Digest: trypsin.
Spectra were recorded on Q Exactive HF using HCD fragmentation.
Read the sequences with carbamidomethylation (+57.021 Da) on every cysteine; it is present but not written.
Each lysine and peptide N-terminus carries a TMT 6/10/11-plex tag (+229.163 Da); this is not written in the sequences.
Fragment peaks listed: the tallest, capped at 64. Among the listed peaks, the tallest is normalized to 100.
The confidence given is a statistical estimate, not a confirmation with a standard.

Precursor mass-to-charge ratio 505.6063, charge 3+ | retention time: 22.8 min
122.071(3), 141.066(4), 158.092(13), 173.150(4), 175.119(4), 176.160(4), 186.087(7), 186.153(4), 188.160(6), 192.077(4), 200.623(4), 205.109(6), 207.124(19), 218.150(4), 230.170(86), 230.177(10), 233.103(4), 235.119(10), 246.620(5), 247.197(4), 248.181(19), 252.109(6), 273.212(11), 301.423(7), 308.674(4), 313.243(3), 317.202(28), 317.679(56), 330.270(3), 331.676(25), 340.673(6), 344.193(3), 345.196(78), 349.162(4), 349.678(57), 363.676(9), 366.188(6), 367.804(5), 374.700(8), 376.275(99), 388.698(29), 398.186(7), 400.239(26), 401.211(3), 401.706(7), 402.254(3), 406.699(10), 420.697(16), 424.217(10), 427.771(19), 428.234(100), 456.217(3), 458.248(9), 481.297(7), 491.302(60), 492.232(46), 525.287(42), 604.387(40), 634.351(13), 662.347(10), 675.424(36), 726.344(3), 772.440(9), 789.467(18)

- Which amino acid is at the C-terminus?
  K = lysine.

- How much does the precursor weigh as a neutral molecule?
  1513.797 Da, obtained as 3 × (m/z − 1.00728).

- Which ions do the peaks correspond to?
  y1 +K at 376.275, y2 +D at 491.302, y3 +L at 604.387, y4 +A at 675.424, y5 +N at 789.467, b1 +D at 345.196, b2 +M[Oxidation] at 492.232, b4 +PH at 726.344, b4++ at 363.676, b5++ +N at 420.697, b6++ +A at 456.217, y5-NH3 at 772.440, b2-CH4SO at 428.234, b3-CH4SO at 525.287, b4-CH4SO at 662.347, a1 at 317.202, int(PHN) at 349.162, cleaved tag at 230.170

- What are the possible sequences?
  {"DM[Oxidation]PHNALDK": "confident, 99%"}

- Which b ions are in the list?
  b1, b2, b4, b5 and b6.

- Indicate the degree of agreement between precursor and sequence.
  Using the theoretical m/z of 505.6061, one obtains an error of +0.4 ppm.